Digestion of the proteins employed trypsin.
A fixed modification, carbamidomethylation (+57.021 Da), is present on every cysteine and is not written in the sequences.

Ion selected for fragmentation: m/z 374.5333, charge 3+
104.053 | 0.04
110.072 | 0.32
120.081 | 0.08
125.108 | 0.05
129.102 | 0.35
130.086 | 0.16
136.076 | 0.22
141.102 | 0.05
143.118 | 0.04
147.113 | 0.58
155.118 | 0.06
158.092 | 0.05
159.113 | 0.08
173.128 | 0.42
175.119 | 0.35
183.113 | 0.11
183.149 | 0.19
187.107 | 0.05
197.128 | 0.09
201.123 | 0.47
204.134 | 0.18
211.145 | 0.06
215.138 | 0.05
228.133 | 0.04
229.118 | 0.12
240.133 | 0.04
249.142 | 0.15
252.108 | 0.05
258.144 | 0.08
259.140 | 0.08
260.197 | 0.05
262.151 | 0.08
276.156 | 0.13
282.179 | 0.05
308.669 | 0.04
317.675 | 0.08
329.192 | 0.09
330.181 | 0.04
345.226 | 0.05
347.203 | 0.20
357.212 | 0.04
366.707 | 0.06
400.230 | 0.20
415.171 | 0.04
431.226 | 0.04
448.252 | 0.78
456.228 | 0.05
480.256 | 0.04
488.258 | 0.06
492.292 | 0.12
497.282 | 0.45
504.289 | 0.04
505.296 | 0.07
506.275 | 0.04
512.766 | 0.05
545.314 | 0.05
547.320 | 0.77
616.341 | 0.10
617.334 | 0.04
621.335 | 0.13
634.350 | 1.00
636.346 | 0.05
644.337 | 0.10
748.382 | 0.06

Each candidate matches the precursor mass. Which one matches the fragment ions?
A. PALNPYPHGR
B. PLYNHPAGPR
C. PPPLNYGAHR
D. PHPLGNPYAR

The answer is B.

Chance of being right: 99%
Peak annotations:
Imm-H 110.072
Imm-Y 136.076
y1-17 158.092
y1 175.119
a2 183.149
b2 211.145
y5^2 249.142
y6^2 317.675
y3 329.192
y4 400.230
YNH internal 415.171
y8^2 456.228
y5-17 480.256
b4 488.258
y5 497.282
y9^2 512.766
y6 634.350
y7 748.382